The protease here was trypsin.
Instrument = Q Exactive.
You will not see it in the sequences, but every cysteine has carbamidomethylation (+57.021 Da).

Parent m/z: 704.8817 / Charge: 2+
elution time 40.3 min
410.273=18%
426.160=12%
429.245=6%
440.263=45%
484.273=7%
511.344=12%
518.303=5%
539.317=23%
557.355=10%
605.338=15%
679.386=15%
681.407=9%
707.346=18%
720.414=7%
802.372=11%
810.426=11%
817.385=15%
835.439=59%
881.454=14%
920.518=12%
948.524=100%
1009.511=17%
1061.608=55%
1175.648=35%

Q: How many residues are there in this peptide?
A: Residue count: 12.

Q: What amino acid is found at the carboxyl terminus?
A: N, that is, asparagine.

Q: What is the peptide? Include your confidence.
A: KPAIFYDILNTN
Match probability: 99%

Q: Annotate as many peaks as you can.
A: b8 = 948.524, b7 = 835.439, b9 = 1061.608, b10 = 1175.648, int. PAIFYD = 707.346, b4 = 410.273, b5 = 557.355, b6 = 720.414

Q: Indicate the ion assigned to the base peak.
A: m/z 948.524 represents b8, namely the first 8 residues (KPAIFYDI), charge 1+.

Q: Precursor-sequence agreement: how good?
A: The m/z should be 704.8772 in theory, so the error is +6.4 ppm.

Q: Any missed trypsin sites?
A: Missed sites: 0.